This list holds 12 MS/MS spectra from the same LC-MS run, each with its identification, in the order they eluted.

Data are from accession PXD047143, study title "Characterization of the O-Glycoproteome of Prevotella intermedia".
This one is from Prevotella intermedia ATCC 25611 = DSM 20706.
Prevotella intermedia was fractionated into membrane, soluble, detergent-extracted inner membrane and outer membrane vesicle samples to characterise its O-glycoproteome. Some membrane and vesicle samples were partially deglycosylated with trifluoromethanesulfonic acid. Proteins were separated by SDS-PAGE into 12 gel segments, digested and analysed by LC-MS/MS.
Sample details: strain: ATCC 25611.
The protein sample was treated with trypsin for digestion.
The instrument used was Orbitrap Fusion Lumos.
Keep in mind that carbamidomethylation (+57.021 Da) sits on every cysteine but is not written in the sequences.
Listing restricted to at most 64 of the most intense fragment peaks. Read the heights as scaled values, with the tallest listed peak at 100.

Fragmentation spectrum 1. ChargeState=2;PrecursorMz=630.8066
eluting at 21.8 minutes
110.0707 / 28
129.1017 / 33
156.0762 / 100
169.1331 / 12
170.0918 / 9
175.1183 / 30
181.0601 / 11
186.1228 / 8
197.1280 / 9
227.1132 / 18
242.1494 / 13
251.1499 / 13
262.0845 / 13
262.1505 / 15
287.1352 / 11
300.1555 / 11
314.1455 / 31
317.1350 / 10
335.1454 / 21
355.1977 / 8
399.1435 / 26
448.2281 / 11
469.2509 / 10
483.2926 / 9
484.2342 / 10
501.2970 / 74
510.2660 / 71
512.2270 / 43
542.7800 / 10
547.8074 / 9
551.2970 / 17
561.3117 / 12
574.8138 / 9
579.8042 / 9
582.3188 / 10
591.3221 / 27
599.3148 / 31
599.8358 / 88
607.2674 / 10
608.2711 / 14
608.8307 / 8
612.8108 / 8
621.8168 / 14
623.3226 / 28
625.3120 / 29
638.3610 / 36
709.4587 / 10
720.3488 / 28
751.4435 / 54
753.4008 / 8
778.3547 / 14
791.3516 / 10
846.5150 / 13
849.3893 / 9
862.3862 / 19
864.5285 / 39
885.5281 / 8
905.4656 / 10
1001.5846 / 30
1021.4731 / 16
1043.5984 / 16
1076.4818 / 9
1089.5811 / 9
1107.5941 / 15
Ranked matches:
#1 LADVADEEKDR | 0.90
Interpreted peaks:
175.1183 → y1
300.1555 → b3
791.3516 → y6
862.3862 → y7
1076.4818 → y9

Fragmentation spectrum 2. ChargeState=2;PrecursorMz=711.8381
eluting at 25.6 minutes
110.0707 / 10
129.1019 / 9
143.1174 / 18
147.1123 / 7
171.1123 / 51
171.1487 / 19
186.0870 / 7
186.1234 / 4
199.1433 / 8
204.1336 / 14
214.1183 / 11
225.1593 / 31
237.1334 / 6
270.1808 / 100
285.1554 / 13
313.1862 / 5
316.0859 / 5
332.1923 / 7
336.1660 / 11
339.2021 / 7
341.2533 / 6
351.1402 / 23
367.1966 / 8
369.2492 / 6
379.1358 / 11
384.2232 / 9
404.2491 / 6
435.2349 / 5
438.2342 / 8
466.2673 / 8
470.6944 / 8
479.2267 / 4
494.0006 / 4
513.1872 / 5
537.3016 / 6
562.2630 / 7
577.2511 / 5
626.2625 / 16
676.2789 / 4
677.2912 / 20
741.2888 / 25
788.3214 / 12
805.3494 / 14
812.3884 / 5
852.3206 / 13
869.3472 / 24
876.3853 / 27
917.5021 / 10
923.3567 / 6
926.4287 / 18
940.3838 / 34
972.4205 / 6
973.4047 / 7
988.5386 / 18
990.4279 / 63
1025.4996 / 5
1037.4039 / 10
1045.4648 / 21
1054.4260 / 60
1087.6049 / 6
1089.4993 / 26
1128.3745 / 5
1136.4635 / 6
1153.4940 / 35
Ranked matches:
#1 GLVVNAQDM(ox)M(ox)QGK | 0.99
Interpreted peaks:
129.1019 → y1-18
143.1174 → a2
147.1123 → y1
171.1123 → b2
171.1487 → internal VV-28
186.0870 → internal NA
186.1234 → y2-18
199.1433 → internal VV
204.1336 → y2
214.1183 → internal VN
270.1808 → b3
285.1554 → internal VNA
313.1862 → internal VVN
332.1923 → y3
341.2533 → a4
369.2492 → b4
384.2232 → internal VVNA
466.2673 → b5-17
470.6944 → y8^2+
479.2267 → y4
537.3016 → b6-17
562.2630 → y5-64
577.2511 → y10^2+
626.2625 → y5
677.2912 → y6-64
741.2888 → y6
805.3494 → y7-64
852.3206 → y7-17
869.3472 → y7
876.3853 → y8-64
923.3567 → y8-17
926.4287 → b9-18
940.3838 → y8
990.4279 → y9-64
1037.4039 → y9-17
1054.4260 → y9
1089.4993 → y10-64
1136.4635 → y10-17
1153.4940 → y10

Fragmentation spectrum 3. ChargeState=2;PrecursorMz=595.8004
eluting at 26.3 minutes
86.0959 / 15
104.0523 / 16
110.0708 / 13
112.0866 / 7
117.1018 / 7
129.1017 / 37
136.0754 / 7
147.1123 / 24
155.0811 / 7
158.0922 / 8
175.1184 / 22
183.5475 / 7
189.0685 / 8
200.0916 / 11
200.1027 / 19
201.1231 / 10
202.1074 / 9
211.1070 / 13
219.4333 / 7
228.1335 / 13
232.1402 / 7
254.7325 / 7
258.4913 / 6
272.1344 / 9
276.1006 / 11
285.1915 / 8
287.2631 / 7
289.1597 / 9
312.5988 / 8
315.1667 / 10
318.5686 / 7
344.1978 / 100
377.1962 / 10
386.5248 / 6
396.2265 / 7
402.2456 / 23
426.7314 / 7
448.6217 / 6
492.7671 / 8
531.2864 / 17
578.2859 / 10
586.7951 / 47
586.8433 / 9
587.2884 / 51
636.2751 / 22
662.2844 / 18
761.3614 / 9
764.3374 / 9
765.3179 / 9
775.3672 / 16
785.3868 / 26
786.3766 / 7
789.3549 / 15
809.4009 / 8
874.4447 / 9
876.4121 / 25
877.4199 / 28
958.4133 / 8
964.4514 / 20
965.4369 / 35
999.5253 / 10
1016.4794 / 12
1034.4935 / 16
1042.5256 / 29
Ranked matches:
#1 MGSIDRELGGR | 0.99
Interpreted peaks:
86.0959 → imm(L/I)
104.0523 → imm(M)
112.0866 → imm(R-17)
158.0922 → y1-17
175.1184 → y1
189.0685 → b2
201.1231 → internal SI
228.1335 → internal LGG
232.1402 → y2
272.1344 → y3-17
276.1006 → b3
289.1597 → y3
344.1978 → y6^2+
402.2456 → y4
492.7671 → y9-18^2+
531.2864 → y5
586.7951 → parent-18^2+
587.2884 → parent-17^2+
761.3614 → a7
785.3868 → y7-17
789.3549 → b7
1016.4794 → b10
1042.5256 → y10-17

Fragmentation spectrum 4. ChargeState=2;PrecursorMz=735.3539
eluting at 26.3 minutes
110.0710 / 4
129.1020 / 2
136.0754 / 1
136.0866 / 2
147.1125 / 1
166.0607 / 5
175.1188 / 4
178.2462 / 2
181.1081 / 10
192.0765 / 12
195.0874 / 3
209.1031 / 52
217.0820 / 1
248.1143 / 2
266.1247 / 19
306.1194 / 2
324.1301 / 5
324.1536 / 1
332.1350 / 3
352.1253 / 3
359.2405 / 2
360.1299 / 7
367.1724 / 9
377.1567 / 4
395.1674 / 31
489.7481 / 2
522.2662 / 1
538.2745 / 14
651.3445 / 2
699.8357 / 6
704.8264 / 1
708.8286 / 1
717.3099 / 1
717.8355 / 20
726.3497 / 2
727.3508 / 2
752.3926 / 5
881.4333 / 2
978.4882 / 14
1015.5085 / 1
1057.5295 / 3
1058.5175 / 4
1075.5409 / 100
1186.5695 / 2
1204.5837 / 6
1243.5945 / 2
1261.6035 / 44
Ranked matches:
#1 AHGEPPETYELAR | 0.99
Interpreted peaks:
110.0710 → imm(H)
136.0754 → imm(Y)
175.1188 → y1
181.1081 → a2
195.0874 → internal HG
209.1031 → b2
248.1143 → b3-18
266.1247 → b3
306.1194 → internal HGE-18
324.1301 → internal HGE
324.1536 → internal EPP
359.2405 → y3
367.1724 → a4
377.1567 → b4-18
395.1674 → b4
489.7481 → y8^2+
538.2745 → y9^2+
651.3445 → y5
699.8357 → y12^2+
717.3099 → internal PPETYE
726.3497 → parent-18^2+
752.3926 → y6
881.4333 → y7
978.4882 → y8
1057.5295 → y9-18
1058.5175 → y9-17
1075.5409 → y9
1186.5695 → y10-18
1204.5837 → y10
1243.5945 → y11-18
1261.6035 → y11

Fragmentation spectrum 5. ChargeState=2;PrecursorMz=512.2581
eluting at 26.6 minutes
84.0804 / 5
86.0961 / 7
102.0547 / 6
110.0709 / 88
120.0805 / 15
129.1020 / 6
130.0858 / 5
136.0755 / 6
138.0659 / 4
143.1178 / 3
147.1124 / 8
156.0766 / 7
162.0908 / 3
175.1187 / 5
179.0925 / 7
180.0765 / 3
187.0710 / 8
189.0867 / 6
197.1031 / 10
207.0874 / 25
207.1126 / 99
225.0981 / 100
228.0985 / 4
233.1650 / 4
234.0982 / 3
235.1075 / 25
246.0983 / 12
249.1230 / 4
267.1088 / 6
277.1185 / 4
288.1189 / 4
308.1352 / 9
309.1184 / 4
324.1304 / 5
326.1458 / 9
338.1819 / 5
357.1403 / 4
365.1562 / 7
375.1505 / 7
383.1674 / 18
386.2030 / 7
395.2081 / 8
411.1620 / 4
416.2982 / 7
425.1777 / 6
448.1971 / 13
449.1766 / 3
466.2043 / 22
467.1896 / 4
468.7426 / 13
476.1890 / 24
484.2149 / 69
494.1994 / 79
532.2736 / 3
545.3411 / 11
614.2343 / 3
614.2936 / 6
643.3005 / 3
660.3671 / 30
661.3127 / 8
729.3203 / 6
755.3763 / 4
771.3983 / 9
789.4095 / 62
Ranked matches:
#1 SFEDELRK | 0.99
Interpreted peaks:
84.0804 → imm(K-17)
86.0961 → imm(L/I)
102.0547 → imm(E)
120.0805 → imm(F)
129.1020 → y1-18
130.0858 → y1-17
147.1124 → y1
207.1126 → a2
235.1075 → b2
386.2030 → y6-18^2+
395.2081 → y6^2+
416.2982 → y3
468.7426 → y7^2+
545.3411 → y4
660.3671 → y5
771.3983 → y6-18
789.4095 → y6

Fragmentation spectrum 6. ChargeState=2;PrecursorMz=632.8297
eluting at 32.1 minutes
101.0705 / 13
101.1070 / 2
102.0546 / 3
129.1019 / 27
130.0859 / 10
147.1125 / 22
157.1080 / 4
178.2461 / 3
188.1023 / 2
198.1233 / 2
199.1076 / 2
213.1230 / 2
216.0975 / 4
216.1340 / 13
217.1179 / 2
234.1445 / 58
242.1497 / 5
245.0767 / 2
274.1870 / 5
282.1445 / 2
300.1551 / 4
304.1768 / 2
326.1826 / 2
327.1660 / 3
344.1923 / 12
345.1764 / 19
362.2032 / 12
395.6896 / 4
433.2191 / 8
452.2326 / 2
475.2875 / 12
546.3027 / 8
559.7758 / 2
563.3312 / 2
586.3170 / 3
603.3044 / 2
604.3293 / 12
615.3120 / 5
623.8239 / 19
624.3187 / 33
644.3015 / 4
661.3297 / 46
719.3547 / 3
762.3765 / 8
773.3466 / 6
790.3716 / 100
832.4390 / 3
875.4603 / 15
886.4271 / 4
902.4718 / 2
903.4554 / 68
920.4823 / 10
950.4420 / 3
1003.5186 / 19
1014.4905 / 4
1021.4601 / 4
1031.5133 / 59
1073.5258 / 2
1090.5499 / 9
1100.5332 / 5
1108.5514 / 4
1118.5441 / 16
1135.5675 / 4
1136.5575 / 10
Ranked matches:
#1 RFELDELQSK | 0.99
Interpreted peaks:
101.0705 → imm(Q)
101.1070 → imm(K)
102.0546 → imm(E)
129.1019 → y1-18
130.0859 → y1-17
147.1125 → y1
188.1023 → internal QS-28
216.0975 → internal QS
216.1340 → y2-18
217.1179 → y2-17
234.1445 → y2
242.1497 → internal LQ
245.0767 → internal DE
304.1768 → b2
344.1923 → y3-18
345.1764 → y3-17
362.2032 → y3
395.6896 → b6^2+
433.2191 → b3
452.2326 → b7^2+
475.2875 → y4
546.3027 → b4
559.7758 → b9^2+
586.3170 → y5-18
604.3293 → y5
623.8239 → parent-18^2+
624.3187 → parent-17^2+
644.3015 → b5-17
661.3297 → b5
719.3547 → y6
762.3765 → a6
773.3466 → b6-17
790.3716 → b6
832.4390 → y7
875.4603 → a7
886.4271 → b7-17
903.4554 → b7
1003.5186 → a8
1014.4905 → b8-17
1031.5133 → b8
1090.5499 → y9-18
1100.5332 → b9-18
1108.5514 → y9
1118.5441 → b9

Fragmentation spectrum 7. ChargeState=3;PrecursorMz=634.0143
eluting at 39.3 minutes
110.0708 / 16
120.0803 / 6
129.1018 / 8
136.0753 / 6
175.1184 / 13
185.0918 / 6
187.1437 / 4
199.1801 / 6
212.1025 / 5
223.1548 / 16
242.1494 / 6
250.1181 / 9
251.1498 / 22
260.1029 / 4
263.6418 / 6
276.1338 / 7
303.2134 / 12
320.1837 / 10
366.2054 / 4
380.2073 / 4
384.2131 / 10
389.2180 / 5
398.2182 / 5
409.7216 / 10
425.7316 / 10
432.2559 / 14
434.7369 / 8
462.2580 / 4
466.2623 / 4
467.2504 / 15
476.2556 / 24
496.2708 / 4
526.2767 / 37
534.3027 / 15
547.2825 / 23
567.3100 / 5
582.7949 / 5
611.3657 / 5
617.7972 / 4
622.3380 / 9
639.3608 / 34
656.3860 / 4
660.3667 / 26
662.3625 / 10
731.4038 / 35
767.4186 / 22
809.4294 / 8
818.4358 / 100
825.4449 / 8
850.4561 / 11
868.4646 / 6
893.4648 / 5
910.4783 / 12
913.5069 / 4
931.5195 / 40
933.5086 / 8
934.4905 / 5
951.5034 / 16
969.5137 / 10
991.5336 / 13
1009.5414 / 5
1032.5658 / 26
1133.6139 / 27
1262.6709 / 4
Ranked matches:
#1 HLFQLQTTLSAIDEKR | 0.99
Interpreted peaks:
110.0708 → imm(H)
120.0803 → imm(F)
175.1184 → y1
223.1548 → a2
242.1494 → internal QL
251.1498 → b2
263.6418 → b4^2+
276.1338 → internal FQ
303.2134 → y2
320.1837 → b5^2+
366.2054 → y6^2+
380.2073 → b3-18
384.2131 → b6^2+
389.2180 → internal LFQ
398.2182 → b3
409.7216 → y7^2+
425.7316 → b7-18^2+
432.2559 → y3
434.7369 → b7^2+
466.2623 → y8^2+
476.2556 → b8-18^2+
526.2767 → b4
547.2825 → y4
567.3100 → y10^2+
611.3657 → a5
622.3380 → b5-17
639.3608 → b5
660.3667 → y5
731.4038 → y6
767.4186 → b6
818.4358 → y7
825.4449 → y14^2+
850.4561 → b7-18
868.4646 → b7
913.5069 → y8-18
931.5195 → y8
951.5034 → b8-18
969.5137 → b8
1032.5658 → y9
1133.6139 → y10

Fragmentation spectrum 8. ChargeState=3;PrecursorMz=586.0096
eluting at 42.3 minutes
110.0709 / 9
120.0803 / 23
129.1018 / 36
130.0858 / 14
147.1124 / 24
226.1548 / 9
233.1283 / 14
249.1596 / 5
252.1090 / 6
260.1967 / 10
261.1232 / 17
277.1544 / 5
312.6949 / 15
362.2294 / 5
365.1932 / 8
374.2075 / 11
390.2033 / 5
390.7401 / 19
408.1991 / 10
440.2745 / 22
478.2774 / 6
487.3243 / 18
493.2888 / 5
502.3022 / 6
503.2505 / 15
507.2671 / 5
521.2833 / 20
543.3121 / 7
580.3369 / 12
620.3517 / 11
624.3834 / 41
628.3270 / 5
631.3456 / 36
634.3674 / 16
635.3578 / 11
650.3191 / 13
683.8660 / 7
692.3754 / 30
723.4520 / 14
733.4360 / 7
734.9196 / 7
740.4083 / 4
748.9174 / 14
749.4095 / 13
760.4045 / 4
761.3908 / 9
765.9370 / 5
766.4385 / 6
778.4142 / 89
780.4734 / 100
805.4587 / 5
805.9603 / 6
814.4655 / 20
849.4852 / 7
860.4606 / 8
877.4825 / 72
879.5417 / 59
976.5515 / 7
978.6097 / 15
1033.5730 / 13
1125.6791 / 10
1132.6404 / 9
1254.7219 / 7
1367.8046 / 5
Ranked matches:
#1 KPYLEFVVGVHNILK | 0.99
Interpreted peaks:
110.0709 → imm(H)
120.0803 → imm(F)
129.1018 → y1-18
130.0858 → y1-17
147.1124 → y1
226.1548 → b2
233.1283 → internal PY-28
249.1596 → internal YL-28
252.1090 → internal HN
260.1967 → y2
261.1232 → internal PY
277.1544 → internal YL
312.6949 → y5^2+
362.2294 → y6^2+
365.1932 → internal HNI
374.2075 → internal PYL
390.2033 → internal LEF
390.7401 → y7^2+
408.1991 → internal GVHN
440.2745 → y8^2+
478.2774 → internal HNIL
487.3243 → y4
502.3022 → b4
503.2505 → internal PYLE
543.3121 → y14^3+
580.3369 → parent-17^3+
624.3834 → y5
631.3456 → b5
635.3578 → b11^2+
650.3191 → internal PYLEF
683.8660 → b12-17^2+
692.3754 → b12^2+
723.4520 → y6
740.4083 → b13-17^2+
748.9174 → b13^2+
760.4045 → b6-18
761.3908 → b6-17
765.9370 → y13^2+
766.4385 → y13^2+ 13C
778.4142 → b6
780.4734 → y7
805.4587 → b14^2+
805.9603 → b14^2+ 13C
814.4655 → y14^2+
849.4852 → a7
860.4606 → b7-17
877.4825 → b7
879.5417 → y8
976.5515 → b8
978.6097 → y9
1033.5730 → b9
1125.6791 → y10
1132.6404 → b10
1254.7219 → y11
1367.8046 → y12

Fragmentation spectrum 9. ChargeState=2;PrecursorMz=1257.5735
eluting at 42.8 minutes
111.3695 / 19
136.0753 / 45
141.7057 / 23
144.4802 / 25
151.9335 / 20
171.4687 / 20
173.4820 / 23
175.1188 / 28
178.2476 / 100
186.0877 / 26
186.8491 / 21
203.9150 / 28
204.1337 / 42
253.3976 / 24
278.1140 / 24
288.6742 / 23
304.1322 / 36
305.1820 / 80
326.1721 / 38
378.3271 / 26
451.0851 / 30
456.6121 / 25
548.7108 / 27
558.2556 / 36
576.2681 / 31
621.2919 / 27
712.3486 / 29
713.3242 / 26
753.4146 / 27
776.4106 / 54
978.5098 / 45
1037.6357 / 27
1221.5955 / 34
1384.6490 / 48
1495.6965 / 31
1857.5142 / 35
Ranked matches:
#1 ELTYSYNMQYNETTGSDIVTGK | 0.90
Interpreted peaks:
136.0753 → imm(Y)
204.1337 → y2
305.1820 → y3
326.1721 → b3-18
576.2681 → b5-18
776.4106 → y8
978.5098 → y10
1221.5955 → y12
1384.6490 → y13
1495.6965 → y14-17

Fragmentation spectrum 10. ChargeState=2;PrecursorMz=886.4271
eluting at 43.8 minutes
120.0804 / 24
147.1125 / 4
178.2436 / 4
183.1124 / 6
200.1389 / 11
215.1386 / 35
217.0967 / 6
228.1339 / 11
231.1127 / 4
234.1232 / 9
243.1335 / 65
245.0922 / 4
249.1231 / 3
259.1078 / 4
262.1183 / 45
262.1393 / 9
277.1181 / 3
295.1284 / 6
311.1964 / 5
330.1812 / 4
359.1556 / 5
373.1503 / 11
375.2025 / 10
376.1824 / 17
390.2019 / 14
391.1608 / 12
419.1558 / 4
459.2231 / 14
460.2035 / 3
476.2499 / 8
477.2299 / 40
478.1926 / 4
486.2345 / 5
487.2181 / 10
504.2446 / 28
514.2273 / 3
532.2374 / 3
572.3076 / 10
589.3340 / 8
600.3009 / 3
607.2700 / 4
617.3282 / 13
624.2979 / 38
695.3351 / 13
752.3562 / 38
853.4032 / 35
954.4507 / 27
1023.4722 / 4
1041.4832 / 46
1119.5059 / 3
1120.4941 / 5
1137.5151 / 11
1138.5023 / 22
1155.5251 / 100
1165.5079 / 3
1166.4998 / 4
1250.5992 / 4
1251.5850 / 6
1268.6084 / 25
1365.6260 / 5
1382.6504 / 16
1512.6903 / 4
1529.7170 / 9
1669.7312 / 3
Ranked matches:
#1 LEFNINSTTGAFTNDK | 0.99
Interpreted peaks:
120.0804 → imm(F)
147.1125 → y1
200.1389 → internal NI-28
215.1386 → a2
228.1339 → internal NI
231.1127 → internal FT-18
234.1232 → internal FN-28
243.1335 → b2
249.1231 → internal FT
259.1078 → internal EF-18
262.1183 → internal FN
262.1393 → y2
277.1181 → internal EF
359.1556 → y3-17
373.1503 → internal EFN-18
375.2025 → internal FNI
376.1824 → y3
390.2019 → b3
391.1608 → internal EFN
459.2231 → y4-18
460.2035 → y4-17
476.2499 → a4
477.2299 → y4
478.1926 → internal FTND
486.2345 → b4-18
487.2181 → b4-17
504.2446 → b4
589.3340 → a5
600.3009 → b5-17
607.2700 → y5-17
617.3282 → b5
624.2979 → y5
695.3351 → y6
752.3562 → y7
853.4032 → y8
954.4507 → y9
1023.4722 → y10-18
1041.4832 → y10
1137.5151 → y11-18
1138.5023 → y11-17
1155.5251 → y11
1250.5992 → y12-18
1251.5850 → y12-17
1268.6084 → y12
1365.6260 → y13-17
1382.6504 → y13
1512.6903 → y14-17
1529.7170 → y14

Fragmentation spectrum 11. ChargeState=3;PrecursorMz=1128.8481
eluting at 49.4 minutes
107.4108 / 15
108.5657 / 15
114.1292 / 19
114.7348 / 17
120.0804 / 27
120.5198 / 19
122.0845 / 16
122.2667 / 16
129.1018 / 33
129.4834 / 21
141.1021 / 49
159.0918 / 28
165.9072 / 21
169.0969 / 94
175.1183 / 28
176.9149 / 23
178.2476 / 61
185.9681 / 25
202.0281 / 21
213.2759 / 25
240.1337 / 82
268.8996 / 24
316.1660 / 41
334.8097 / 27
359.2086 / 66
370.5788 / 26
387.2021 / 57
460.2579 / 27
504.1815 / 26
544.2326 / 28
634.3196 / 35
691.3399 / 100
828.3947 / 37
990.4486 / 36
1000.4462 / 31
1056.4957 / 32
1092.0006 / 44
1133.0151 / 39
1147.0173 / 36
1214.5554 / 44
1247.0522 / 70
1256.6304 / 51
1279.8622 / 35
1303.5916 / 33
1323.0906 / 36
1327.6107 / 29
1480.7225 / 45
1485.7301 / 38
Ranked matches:
#1 APAFTEYLYM(ox)AGDANSWSHSDILHGPAFDGK | 0.90
Interpreted peaks:
120.0804 → imm(F)
129.1018 → y1-18
141.1021 → a2
159.0918 → imm(W)
169.0969 → b2
240.1337 → b3
316.1660 → internal PAF
359.2086 → a4
387.2021 → b4
634.3196 → y6
691.3399 → y7
828.3947 → y8
1056.4957 → b9
1256.6304 → y12
1480.7225 → y14

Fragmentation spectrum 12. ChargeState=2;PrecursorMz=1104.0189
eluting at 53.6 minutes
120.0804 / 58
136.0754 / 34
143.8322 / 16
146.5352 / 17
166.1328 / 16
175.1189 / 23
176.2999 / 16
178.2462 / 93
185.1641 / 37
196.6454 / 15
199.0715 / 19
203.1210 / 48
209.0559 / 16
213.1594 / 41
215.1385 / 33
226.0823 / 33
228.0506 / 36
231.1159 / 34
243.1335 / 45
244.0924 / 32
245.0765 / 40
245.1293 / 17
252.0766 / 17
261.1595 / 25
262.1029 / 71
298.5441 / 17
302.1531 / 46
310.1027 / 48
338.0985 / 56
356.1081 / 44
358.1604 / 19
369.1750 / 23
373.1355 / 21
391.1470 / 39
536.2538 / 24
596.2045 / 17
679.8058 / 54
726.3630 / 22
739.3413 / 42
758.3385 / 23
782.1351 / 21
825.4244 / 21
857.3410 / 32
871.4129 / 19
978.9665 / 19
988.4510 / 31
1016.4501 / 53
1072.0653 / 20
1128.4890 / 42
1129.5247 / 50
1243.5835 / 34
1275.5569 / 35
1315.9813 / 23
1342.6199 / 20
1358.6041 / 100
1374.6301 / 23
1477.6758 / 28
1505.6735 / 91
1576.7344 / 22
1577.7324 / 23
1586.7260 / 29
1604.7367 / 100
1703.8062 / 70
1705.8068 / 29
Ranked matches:
#1 MVAAYIDDHINDFVVIENE | 0.99
Interpreted peaks:
120.0804 → imm(F)
136.0754 → imm(Y)
185.1641 → internal VI-28
203.1210 → a2
213.1594 → internal VI
215.1385 → internal IE-28
231.1159 → b2
243.1335 → internal IE
244.0924 → y2-18
245.0765 → y2-17
262.1029 → y2
302.1531 → b3
373.1355 → y3-18
391.1470 → y3
536.2538 → b5
679.8058 → b12^2+
988.4510 → a9
1016.4501 → b9
1129.5247 → b10
1243.5835 → b11
1358.6041 → b12
1477.6758 → a13
1505.6735 → b13
1586.7260 → b14-18
1604.7367 → b14
1703.8062 → b15